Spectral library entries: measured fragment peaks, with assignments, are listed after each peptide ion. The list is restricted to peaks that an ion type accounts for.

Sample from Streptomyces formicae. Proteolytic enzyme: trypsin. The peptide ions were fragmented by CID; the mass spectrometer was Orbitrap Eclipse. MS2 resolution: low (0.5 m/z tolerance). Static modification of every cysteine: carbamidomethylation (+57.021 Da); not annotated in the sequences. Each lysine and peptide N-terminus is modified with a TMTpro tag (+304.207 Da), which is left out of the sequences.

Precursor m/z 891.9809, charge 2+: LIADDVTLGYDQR
1480.82;1000 b11,832.60;552 b5,1365.69;511 y12,951.46;467 y8,1066.57;421 y9
1252.57;381 y11,717.50;347 b4,303.17;326 y2,418.32;240 b1 or y3,852.43;171 y7
531.40;170 b2,1048.54;167 y9-H2O,833.49;156 b5 isotope,1481.77;135 b11 isotope,1145.67;134 b8
638.32;127 y5,1181.52;118 y10,931.55;115 b6,883.00;89 prec-H2O++,1032.61;81 b7
1366.64;76 y12 isotope,1127.65;76 b8-H2O,1202.69;75 b9,751.46;72 y6,602.34;70 b3
390.36;62 a1,1067.54;62 y9 isotope,1253.64;46 y11 isotope,1608.76;45 b12,734.45;31 y6-NH3
621.23;29 y5-NH3
Chance of being right: 99%

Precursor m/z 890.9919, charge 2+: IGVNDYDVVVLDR
1363.69;1000 y12,700.46;664 y6,1081.56;562 b7,803.45;498 b5,978.52;481 y8
1606.80;432 b12,1207.64;239 y10,418.25;223 b1,1279.68;198 b9,1364.76;196 y12 isotope
1378.74;158 b10,574.26;141 b3,1180.57;138 b8,1306.59;101 y11,881.99;100 prec-H2O++
390.24;85 a1,688.41;80 b4,601.34;75 y5,1093.59;57 y9,1491.86;51 b11
475.22;46 b2,1082.37;36 b7 isotope,815.57;36 y7,386.24;35 y3-NH3,502.33;33 y4
1189.64;33 y10-H2O,966.53;31 b6,1346.67;30 y12-NH3,786.50;27 b5-NH3,546.30;27 a3
701.43;24 y6 isotope,1208.71;23 y10 isotope,1063.56;22 b7-H2O,1280.72;21 b9 isotope,403.14;18 y3
Chance of being right: 99%

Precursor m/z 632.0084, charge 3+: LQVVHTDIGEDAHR
744.52;1000 b4,626.06;953 prec-H2O+++,549.39;841 b7++,1013.46;685 y9,605.82;564 b8++
441.25;539 b5++,684.27;509 y6,912.39;488 y8,383.15;485 y3,645.37;429 b3
756.39;409 b11++,575.71;405 y10++,797.43;398 y7,491.79;330 b6++,596.96;308 b8-H2O++
860.44;295 b13++,546.36;286 b2,1150.54;277 y10,747.40;246 b11-H2O++,1014.49;214 y9 isotope
540.29;200 b7-H2O++,685.20;193 y6 isotope,745.43;176 b4 isotope,913.40;137 y8 isotope,498.31;117 y4
798.41;117 y7 isotope,698.83;112 b10++,609.37;102 y5-H2O,1151.48;100 y10 isotope,384.11;98 y3 isotope
616.30;96 y11-H2O++,995.43;72 y9-H2O,791.89;71 b12++,1132.55;58 y10-H2O,547.28;52 b2 isotope
Chance of being right: 99%

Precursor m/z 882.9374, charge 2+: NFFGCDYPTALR
1045.49;1000 b6,720.46;967 y6,1208.54;177 b7,1046.49;141 b6 isotope,770.48;131 b4
1346.50;114 y11,1052.51;109 y9,721.47;103 y6 isotope,1199.58;91 y10,713.40;86 b3
835.41;78 y7,557.41;77 y5,1460.72;46 b10-NH3,419.23;41 b1,1590.76;39 b11
995.39;37 y8,930.42;36 b5,538.30;32 a2
Chance of being right: 99%

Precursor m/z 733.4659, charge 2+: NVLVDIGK
621.44;1000 y3,845.48;990 b5,631.46;739 b3,508.33;590 y2,724.45;467 prec-H2O++
958.64;418 b6,948.60;381 y6,835.54;369 y5,518.32;334 b2,419.27;227 b1
1047.68;214 y7,451.32;158 y1,1015.65;130 b7,846.49;112 b5 isotope,632.33;111 b3 isotope
702.51;109 a4,736.51;64 y4,949.60;56 y6 isotope,622.44;56 y3 isotope,959.66;53 b6 isotope
509.20;48 y2 isotope,1048.58;47 y7 isotope,836.47;36 y5 isotope,1016.56;32 b7 isotope
Chance of being right: 99%

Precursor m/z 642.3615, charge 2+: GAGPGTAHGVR
633.36;1000 prec-H2O++,851.43;523 y9,1109.62;370 b10,433.23;368 b2,555.26;340 b10++
505.82;302 b9++,490.31;293 b3,794.44;285 y8,922.48;243 y10,816.46;238 b7
362.21;215 b1,953.48;197 b8,468.33;135 y4,331.22;121 y3,1110.53;108 b10 isotope
405.27;84 a2,745.48;60 b6,852.29;58 y9 isotope
Chance of being right: 99%